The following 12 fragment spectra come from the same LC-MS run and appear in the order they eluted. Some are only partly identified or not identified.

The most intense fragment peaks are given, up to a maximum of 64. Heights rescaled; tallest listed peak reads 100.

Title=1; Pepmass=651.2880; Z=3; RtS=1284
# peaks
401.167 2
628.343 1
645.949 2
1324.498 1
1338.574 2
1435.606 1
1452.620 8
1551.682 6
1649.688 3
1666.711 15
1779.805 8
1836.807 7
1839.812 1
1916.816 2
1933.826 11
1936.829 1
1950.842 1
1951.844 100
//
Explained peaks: nothing assigned
Top candidate: not identified

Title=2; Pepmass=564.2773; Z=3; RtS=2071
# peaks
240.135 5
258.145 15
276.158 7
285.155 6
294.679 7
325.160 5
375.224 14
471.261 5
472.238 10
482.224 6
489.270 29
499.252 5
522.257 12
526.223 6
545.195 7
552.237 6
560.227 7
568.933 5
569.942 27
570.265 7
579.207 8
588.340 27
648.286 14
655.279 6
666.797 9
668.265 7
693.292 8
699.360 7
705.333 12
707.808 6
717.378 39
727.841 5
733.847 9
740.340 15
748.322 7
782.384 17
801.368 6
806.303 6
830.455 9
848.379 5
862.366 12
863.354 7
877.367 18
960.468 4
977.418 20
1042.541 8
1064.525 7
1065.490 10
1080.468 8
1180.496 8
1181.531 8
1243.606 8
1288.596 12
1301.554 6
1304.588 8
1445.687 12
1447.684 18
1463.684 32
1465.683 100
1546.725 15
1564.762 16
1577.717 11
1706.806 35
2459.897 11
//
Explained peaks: y2 +EK at 276.16, y3 +V at 375.22, y4 +N at 489.27, y5 +V at 588.34, y6 +E at 717.38, y7 +I at 830.46, y9 +PD at 1042.54, y13 at 1463.68, b4 at 285.16, y2-H2O at 258.15, y4-H2O at 471.26, y4-NH3 at 472.24, y6-H2O at 699.36, y13-H2O at 1445.69
Top candidate: GAVGINDPDIEVNVEK, carrying a sodium ion in place of a proton (+21.982 Da) at an undetermined site
Estimated probability: 90%
Taxon: Flavobacterium johnsoniae

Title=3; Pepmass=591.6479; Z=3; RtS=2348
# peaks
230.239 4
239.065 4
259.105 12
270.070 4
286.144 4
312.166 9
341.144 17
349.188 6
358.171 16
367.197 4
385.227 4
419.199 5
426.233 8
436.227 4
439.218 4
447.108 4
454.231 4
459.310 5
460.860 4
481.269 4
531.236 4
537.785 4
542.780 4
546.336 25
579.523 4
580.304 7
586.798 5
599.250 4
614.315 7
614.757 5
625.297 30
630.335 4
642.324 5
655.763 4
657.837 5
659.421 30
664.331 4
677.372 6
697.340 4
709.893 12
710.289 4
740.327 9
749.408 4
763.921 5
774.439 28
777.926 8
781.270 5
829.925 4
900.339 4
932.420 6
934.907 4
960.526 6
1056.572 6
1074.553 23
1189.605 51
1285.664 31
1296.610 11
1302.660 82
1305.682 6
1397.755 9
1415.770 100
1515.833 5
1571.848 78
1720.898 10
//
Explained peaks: y3 +VK[Carbamidomethyl]R at 459.31, y4 +S at 546.34, y5 +L at 659.42, y6 +D at 774.44, y7 +W at 960.53, y8 +N at 1074.55, y8++ at 537.79, y9 +D at 1189.61, y10 +L at 1302.66, y11 +I at 1415.77, y13 +GV at 1571.85, b3 +SNG at 259.11, b4 +V at 358.17, y8-H2O at 1056.57, y9-NH3++ at 586.80, y10-NH3 at 1285.66, y11-H2O at 1397.76, y12-NH3++ at 749.41, y13-NH3++ at 777.93, b4-NH3 at 341.14, b5-NH3 at 454.23, b12-H2O at 1296.61
Top candidate: SNGVILDNWDLSVK[Carbamidomethyl]R
Estimated probability: 70%
Lower-ranked matches: none of these (30%)

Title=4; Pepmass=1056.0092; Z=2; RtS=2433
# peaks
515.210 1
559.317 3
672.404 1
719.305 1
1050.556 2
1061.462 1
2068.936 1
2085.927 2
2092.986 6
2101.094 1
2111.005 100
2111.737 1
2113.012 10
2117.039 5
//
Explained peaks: y5 at 559.32, y6 +L at 672.40, y9 +SYQ at 1050.56, b5 at 515.21, b7 +GF at 719.31, b11 at 1061.46, parent at 2111.01
Top candidate: LGDNN[Deamidated]GFGGEVSYQLGLNQK
Estimated probability: 75%
Lower-ranked matches: LGDN[Deamidated]NGFGGEVSYQLGLNQK (10%); none of these (15%)
These differ only in where the modification sits.

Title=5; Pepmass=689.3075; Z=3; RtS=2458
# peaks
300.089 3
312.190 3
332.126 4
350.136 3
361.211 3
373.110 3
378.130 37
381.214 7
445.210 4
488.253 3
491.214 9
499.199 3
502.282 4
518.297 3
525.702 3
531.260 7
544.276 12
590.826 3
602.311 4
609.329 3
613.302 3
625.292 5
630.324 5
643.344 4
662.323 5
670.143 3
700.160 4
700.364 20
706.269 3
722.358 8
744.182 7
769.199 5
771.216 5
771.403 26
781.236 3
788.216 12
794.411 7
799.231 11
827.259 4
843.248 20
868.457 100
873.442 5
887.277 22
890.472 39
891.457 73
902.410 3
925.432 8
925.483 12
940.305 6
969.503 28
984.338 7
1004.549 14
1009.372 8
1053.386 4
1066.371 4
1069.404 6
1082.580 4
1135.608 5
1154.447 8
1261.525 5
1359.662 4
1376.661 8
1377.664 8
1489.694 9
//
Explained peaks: y3 +SFK at 381.21, y4 +Y at 544.28, y5 +V at 643.34, y6 +G at 700.36, y7 +A at 771.40, y8 +P at 868.46, y9 +T at 969.50, y10 +I at 1082.58, b7 at 788.22, b8 +V at 887.28, b9 +P at 984.34, internal-PIT at 312.19, internal-PAGVY at 488.25
Top candidate: MAQTTSDVPITPAGVYSFK plus an iron(III) ion in place of three protons (+52.911 Da), site not determined
Estimated probability: 90%
Taxon: Flavobacterium johnsoniae

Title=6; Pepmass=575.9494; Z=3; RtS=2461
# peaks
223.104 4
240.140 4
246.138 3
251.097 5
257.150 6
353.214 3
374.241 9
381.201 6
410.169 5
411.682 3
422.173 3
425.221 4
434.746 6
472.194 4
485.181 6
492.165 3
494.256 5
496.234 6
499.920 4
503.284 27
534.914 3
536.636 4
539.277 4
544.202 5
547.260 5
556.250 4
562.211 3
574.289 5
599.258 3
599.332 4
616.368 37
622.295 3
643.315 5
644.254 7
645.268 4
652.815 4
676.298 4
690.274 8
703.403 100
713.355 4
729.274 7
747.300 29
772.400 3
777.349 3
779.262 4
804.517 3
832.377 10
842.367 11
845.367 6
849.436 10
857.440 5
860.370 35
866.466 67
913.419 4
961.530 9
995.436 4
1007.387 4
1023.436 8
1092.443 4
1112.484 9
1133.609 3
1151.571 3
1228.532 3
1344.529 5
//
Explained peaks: y3 +VQK at 374.24, y4 +E at 503.28, y5 +I at 616.37, y6 +S at 703.40, y7 +Y at 866.47, b7 at 690.27, b8 +G at 747.30, b10 +LY at 1023.44, y7-NH3 at 849.44, y7-NH3++ at 425.22, y8-H2O at 961.53, b5-H2O at 410.17, b9-H2O at 842.37
Top candidate: GAT[Dehydrated]TDFDGLYSIEVQK
Estimated probability: 15%
Lower-ranked matches: GATT[Dehydrated]DFDGLYSIEVQK (15%); GATTD[Dehydrated]FDGLYSIEVQK (10%); none of these (60%)
These differ only in where the modification sits.

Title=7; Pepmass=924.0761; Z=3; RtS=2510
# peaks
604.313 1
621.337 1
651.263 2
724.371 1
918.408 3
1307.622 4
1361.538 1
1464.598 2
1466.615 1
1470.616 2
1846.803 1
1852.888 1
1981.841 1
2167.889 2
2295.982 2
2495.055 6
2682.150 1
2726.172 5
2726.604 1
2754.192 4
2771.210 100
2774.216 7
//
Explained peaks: y6 at 724.37, y11 at 1307.62, b5 at 604.31, parent-NH3+++ at 918.41
Top candidate: LYAQQWTEVQYPQETQYDLTGR, carrying an iron(III) ion in place of three protons (+52.911 Da) at an undetermined site
Estimated probability: 40%
Lower-ranked matches: none of these (60%)

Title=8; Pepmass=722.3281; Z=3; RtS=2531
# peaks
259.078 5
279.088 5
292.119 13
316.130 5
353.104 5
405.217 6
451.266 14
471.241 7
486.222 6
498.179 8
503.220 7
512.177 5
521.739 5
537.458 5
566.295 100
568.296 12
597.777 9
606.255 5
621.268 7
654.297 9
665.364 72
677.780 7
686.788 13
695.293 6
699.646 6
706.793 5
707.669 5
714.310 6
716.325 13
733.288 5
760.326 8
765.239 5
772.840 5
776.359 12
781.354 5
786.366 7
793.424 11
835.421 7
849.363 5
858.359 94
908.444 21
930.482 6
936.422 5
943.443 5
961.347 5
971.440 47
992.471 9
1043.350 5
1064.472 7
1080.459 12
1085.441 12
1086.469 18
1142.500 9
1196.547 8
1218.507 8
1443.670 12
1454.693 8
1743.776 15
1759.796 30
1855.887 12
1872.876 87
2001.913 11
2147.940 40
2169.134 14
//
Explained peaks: y3 +YLR at 451.27, y4 +D at 566.30, y5 +V at 665.36, y6 +Q at 793.42, y7 +D at 908.44, y10++ +NGD at 597.78, y17 at 2001.91, b3 +YQI at 405.22, b7 at 858.36, b8 +L at 971.44, b10 +NG at 1142.50, y17-H2O++ at 992.47, a8 at 943.44, parent-H2O+++ at 716.33
Top candidate: YQISNLDLNGDDQVDYLR, carrying an aluminium ion in place of three protons (+23.958 Da) at an undetermined site
Estimated probability: 90%

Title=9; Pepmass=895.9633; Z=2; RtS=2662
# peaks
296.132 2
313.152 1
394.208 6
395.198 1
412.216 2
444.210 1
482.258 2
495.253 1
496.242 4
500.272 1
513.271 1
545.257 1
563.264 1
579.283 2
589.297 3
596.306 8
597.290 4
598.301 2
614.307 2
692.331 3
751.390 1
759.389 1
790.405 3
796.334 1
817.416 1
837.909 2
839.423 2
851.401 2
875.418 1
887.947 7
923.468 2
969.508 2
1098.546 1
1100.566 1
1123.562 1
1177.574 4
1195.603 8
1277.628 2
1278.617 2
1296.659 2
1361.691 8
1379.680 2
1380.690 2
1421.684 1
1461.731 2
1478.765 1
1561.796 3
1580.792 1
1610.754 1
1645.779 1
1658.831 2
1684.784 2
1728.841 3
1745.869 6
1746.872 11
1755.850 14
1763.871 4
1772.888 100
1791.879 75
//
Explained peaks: y8 at 969.51, y9 +E at 1098.55, y10 +P at 1195.60, y10++ at 598.30, y11 +T[Dehydrated] at 1278.62, y12 +T at 1379.68, y13 +V at 1478.77, y14++ +T at 790.41, b3 +NPT at 313.15, b4 +V at 412.22, b5 +T at 513.27, b6 +T[Dehydrated] at 596.31, y4-NH3 at 444.21, y5-NH3 at 545.26, y6-NH3 at 692.33, y10-H2O at 1177.57, y10-H2O++ at 589.30, y12-H2O at 1361.69, y13-NH3 at 1461.73, y14-H2O at 1561.80, y15-H2O at 1658.83, b4-H2O at 394.21, b4-NH3 at 395.20, b5-H2O at 495.25, b5-NH3 at 496.24, b6-NH3 at 579.28, y12 13C at 1380.69
Top candidate: NPTVTT[Dehydrated]PEFLFTNAEK
Estimated probability: 35%
Lower-ranked matches: none of these (65%)

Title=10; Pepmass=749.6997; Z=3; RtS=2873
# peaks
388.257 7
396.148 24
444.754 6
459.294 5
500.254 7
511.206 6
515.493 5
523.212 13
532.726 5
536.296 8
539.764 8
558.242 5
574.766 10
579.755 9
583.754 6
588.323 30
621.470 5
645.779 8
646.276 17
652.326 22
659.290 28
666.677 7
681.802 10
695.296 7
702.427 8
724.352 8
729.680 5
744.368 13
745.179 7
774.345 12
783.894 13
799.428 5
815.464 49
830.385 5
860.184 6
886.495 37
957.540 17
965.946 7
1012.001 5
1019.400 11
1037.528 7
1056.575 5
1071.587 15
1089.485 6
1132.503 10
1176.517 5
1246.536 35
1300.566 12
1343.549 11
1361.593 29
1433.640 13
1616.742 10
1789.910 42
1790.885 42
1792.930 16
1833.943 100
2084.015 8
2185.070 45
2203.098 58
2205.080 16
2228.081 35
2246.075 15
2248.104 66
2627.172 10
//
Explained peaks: y4 at 388.26, y5 +A at 459.29, y8 +NLE at 815.46, y9 +A at 886.50, y10 +A at 957.54, y11 +N at 1071.59, y11++ at 536.30, y15++ at 783.89, y18 +PGI at 1833.94, y20 +SY at 2084.02, b10 at 1176.52, b12 +NA at 1361.59
Top candidate: YSYPGIEQTLNAANLEAAVAK with an aluminium ion in place of three protons (+23.958 Da); the site is not settled
Estimated probability: 40%
Lower-ranked matches: none of these (60%)

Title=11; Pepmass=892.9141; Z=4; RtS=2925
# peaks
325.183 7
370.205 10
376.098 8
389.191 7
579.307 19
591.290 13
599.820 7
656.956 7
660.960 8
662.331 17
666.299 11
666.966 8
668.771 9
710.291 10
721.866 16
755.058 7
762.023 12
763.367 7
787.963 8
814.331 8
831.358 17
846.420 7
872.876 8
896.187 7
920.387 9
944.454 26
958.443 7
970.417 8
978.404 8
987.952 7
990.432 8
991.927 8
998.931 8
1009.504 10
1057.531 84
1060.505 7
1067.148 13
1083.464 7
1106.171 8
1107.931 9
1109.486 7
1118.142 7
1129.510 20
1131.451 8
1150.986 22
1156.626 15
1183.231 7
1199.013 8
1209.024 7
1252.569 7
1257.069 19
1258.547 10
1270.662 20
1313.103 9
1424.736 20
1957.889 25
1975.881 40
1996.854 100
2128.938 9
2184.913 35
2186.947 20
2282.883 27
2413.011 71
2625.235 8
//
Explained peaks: y6 at 591.29, y7 +A at 662.33, y8 +T at 763.37, y20 at 1996.85, y20++ at 998.93, y22 +GM at 2184.91, y24 +ID at 2413.01, y26 +IV at 2625.24, y26++ at 1313.10, b4 at 370.21, b8 at 831.36, b9 +L at 944.45, b10 +I at 1057.53, b11 +V at 1156.63, y9-H2O at 846.42, y20-NH3++ at 990.43, b8-NH3 at 814.33, b14-NH3 at 1424.74
Top candidate: AIGQSNEMLIVIDGMPINNGNNTNDGTTAQSSGGR plus a sodium ion in place of a proton (+21.982 Da), site not determined
Estimated probability: 40%
Lower-ranked matches: none of these (60%)

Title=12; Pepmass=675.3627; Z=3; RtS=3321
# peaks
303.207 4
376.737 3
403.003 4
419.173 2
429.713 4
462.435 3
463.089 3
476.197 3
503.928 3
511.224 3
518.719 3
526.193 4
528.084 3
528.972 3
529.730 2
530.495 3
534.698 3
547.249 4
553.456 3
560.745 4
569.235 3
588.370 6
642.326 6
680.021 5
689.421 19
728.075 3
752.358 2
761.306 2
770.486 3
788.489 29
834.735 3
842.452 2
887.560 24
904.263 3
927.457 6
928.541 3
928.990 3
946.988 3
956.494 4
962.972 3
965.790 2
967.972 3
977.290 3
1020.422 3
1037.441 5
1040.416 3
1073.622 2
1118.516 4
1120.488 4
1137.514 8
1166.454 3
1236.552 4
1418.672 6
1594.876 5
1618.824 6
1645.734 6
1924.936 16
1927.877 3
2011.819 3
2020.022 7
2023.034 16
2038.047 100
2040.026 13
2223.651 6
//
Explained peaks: y3 +GVK at 303.21, y6 +TAL at 588.37, y7 +T at 689.42, y8 +V at 788.49, y9 +V at 887.56, b11 at 1137.51, b12 +V at 1236.55, y8-H2O at 770.49, y19-H2O++ at 946.99, b10-H2O at 1020.42, b11-NH3 at 1120.49, b14-H2O at 1418.67
Top candidate: LAGDAQELESVVVTTALGVK, carrying an aluminium ion in place of three protons (+23.958 Da) at an undetermined site
Estimated probability: 40%
Lower-ranked matches: none of these (60%)

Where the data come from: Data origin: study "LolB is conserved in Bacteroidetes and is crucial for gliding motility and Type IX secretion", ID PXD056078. Organism of origin: Flavobacterium johnsoniae. Outer membrane fractions of Flavobacterium johnsoniae wild type and lolA1 or lolB1 deletion strains grown in rich CYE medium were compared by label-free proteomics. The aim was to see which outer membrane proteins and lipoproteins, especially gliding and Type IX secretion components, depend on LolA1 and LolB1. Digestion of the proteins employed trypsin. Acquired on timsTOF Pro.